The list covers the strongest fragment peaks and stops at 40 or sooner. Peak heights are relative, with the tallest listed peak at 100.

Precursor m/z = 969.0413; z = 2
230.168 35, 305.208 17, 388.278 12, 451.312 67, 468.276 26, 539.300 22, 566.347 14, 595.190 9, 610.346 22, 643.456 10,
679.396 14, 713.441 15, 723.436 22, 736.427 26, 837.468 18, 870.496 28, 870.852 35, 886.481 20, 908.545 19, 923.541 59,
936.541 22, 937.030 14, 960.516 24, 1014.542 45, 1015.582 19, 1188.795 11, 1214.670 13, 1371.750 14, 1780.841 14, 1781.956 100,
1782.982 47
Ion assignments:
y_1 451.312
b_1 468.276
b_2 539.300
y_2 566.347
b_3 610.346
b_4 723.436
b_5 886.481
y_5 923.541
precursor-NH3++ 960.516
b_6 1014.542
y_7 1214.670
b_9 1371.750
What it could be: {"(tmtpro)-YAALYQPLFDK(tmtpro)": "firm, 99%"}
Elemental formula: C81[13C]14H143N15[15N]4O23
Monoisotopic mass: 1936.0955 Da
Error: -14.2 ppm

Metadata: The study's record names Homo sapiens and Bos taurus. Experimental condition: strain: Expi293; material: cell line tryptic peptides; treatment: Tris quench. Enzyme: trypsin. Data were collected with HCD fragmentation on Orbitrap Ascend.